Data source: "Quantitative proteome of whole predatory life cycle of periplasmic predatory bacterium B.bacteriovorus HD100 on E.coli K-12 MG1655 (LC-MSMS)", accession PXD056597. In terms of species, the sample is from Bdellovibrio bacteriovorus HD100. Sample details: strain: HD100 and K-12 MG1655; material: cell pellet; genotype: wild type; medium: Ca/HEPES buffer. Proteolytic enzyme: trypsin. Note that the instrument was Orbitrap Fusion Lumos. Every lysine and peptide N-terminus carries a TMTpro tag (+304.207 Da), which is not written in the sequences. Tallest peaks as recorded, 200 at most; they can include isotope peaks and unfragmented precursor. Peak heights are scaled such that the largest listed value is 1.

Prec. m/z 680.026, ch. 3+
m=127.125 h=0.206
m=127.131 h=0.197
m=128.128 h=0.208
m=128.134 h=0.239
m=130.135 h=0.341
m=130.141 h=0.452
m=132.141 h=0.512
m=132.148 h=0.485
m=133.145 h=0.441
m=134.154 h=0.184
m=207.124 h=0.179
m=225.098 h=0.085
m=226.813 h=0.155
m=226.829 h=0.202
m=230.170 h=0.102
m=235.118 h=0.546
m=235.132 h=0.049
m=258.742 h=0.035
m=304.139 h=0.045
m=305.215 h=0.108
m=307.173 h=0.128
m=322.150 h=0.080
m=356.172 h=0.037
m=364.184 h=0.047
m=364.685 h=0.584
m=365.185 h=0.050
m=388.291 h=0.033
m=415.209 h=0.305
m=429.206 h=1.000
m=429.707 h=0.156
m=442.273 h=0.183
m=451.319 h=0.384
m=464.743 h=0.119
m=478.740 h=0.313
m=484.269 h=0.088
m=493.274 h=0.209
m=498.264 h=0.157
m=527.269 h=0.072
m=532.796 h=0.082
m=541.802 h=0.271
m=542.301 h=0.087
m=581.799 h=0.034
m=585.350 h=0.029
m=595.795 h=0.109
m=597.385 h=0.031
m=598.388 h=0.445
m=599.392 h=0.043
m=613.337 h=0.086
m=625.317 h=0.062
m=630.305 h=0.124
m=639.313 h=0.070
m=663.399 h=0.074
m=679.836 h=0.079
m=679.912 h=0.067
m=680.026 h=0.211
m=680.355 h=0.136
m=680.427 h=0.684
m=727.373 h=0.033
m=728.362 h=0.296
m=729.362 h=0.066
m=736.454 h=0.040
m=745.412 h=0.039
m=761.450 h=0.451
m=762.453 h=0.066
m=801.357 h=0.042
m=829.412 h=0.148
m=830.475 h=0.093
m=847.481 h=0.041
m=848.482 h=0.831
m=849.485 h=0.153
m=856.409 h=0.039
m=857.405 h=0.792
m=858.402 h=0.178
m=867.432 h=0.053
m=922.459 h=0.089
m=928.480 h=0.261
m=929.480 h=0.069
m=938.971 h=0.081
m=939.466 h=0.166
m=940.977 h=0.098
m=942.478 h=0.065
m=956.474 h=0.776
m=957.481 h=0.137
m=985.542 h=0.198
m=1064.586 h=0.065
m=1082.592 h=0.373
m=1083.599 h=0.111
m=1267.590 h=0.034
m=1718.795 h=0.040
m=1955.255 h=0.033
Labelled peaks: 127.13 tag reporter, 127.13 tag reporter, 128.13 tag reporter, 128.13 tag reporter, 130.14 tag reporter, 130.14 tag reporter, 132.14 tag reporter, 132.15 tag reporter, 133.15 tag reporter, 134.15 tag reporter, 207.12 int(PH-CO), 225.10 int(HS), 235.12 int(PH), 304.14 int(PHS-H2O), 305.22 tag ion, 307.17 b3++, 322.15 int(PHS), 356.17 b4-NH3++, 364.69 b4++, 365.19 b4++ 13C, 429.21 b5++, 429.71 b5++ 13C, 442.27 b1, 451.32 y1, 478.74 b6++, 484.27 y5-H2O++, 493.27 y5++, 527.27 b7++, 532.80 y6-H2O++, 541.80 y6++, 542.30 y6++ 13C, 595.80 b8++, 598.39 y2, 599.39 y2 13C, 613.34 b3, 630.31 b9-H2O++, 639.31 b9++, 680.03 p+++, 680.36 p+++ 13C, 728.36 b4, 729.36 b4 13C, 761.45 y3, 762.45 y3 13C, 829.41 a5, 830.48 y4-H2O, 848.48 y4, 849.49 y4 13C, 857.41 b5, 858.40 b5 13C, 928.48 a6, 929.48 a6 13C, 956.47 b6, 957.48 b6 13C, 985.54 y5, 1064.59 y6-H2O, 1082.59 y6, 1083.60 y6 13C
First choice: HGNDEVPHSYFK
Reliability: 0.99
PTMs: only the fixed ones; Formula: C80[13C]14H138N20[15N]4O26; Matched intensity: 82%; Bonds covered: 10 of 11; Taxon: Bdellovibrio bacteriovorus; Precursor neutral mass: 2037.056 Da; Residues whose order the peaks leave open: G2-N3